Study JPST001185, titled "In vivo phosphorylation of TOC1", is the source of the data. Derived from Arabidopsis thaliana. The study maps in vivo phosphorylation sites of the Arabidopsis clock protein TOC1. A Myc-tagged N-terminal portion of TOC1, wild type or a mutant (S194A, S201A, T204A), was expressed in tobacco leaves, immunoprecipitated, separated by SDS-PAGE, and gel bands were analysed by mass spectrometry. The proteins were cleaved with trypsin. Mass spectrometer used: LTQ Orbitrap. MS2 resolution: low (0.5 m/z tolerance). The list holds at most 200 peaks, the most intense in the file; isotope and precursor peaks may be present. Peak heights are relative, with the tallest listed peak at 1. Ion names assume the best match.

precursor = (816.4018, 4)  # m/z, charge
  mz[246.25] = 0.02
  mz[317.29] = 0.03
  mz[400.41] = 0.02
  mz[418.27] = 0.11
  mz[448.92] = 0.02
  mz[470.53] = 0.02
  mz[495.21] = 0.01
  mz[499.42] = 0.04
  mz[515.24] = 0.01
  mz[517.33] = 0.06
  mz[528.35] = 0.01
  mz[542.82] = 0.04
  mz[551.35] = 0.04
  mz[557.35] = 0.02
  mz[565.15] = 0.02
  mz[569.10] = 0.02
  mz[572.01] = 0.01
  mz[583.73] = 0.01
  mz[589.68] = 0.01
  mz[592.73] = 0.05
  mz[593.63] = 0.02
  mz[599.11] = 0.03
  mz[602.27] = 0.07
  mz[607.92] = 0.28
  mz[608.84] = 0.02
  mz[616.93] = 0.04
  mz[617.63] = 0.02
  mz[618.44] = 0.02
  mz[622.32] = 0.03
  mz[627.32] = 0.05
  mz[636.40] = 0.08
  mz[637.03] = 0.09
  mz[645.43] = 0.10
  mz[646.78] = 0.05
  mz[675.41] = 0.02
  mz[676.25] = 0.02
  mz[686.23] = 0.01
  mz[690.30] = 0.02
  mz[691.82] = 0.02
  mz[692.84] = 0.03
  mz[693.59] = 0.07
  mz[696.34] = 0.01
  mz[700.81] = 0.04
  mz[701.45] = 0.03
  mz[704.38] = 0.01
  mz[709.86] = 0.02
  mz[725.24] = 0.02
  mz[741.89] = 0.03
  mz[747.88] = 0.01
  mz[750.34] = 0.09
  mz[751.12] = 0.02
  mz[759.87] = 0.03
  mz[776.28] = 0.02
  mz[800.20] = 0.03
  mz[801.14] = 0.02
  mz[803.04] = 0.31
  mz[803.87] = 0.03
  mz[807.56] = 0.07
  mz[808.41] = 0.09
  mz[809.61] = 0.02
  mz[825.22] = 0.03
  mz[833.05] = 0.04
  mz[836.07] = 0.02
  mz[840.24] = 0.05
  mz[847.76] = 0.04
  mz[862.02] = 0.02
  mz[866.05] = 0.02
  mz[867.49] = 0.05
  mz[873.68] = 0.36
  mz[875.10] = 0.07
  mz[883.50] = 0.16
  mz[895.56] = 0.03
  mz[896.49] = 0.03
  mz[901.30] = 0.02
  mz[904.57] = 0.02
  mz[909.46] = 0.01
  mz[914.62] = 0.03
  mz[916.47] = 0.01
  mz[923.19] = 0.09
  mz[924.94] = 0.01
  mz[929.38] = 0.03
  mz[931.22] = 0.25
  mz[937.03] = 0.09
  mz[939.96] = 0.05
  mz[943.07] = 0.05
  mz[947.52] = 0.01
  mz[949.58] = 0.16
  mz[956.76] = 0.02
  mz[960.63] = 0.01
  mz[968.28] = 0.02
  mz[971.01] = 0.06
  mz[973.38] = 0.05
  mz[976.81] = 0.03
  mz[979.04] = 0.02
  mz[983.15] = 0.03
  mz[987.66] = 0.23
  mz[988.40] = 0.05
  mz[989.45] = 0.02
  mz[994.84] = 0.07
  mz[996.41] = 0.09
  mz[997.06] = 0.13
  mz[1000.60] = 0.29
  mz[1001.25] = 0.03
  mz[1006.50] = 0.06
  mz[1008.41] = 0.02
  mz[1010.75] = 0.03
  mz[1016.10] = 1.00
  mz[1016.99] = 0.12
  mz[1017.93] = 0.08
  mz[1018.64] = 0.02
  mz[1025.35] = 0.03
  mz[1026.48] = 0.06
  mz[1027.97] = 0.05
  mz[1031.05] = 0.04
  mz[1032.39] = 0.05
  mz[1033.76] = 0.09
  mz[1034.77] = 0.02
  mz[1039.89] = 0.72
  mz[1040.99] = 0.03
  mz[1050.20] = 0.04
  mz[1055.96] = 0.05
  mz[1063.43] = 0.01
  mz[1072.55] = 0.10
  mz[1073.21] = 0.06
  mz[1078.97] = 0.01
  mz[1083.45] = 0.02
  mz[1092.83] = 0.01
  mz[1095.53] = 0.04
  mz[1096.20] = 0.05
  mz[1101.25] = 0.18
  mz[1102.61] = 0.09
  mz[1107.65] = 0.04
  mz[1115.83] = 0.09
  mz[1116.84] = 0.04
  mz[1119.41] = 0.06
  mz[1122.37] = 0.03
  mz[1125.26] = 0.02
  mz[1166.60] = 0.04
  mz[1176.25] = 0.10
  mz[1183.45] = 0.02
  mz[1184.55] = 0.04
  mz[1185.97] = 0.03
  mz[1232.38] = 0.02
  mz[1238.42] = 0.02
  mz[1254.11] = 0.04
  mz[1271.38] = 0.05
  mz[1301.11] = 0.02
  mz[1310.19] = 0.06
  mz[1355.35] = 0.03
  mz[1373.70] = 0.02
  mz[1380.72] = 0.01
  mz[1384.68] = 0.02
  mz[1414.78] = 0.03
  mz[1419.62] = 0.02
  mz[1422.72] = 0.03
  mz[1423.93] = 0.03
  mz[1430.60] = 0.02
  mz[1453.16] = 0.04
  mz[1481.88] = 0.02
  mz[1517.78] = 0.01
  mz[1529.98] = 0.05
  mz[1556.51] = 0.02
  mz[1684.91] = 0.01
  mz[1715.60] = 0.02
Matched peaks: y(18)²⁺ (1016.10) | b(19)²⁺ (1039.89) | y(15)²⁺ (873.68) | b(8) or b(17)-H2O²⁺ (931.22) | y(17)²⁺ or b(18)-H2O²⁺ (987.66) | b(16)²⁺ (883.50) | y(4) (418.27) | y(19)²⁺ (1072.55) | y(6) (645.43) | b(18)²⁺ (996.41) | b(14)-H2O²⁺ (750.34) | y(7) (808.41) | y(16)²⁺ (923.19) | y(20)²⁺ (1115.83) | y(11)²⁺ (636.40) | b(10) (1119.41) | y(5) (517.33) | b(9) (1032.39) | y(8) (895.56) | y(3) (317.29) | y(2) (246.25) | y(12) (1384.68)
Possible identities:
- ILLC[Carbamidomethyl]DNDSTSLGEVFTLLSEC[Carbamidomethyl]SYQVTAVK (99%)
Monoisotopic mass: 3261.5785 Da; Precursor error: -0.1 ppm; Cleavages seen: 16 of 28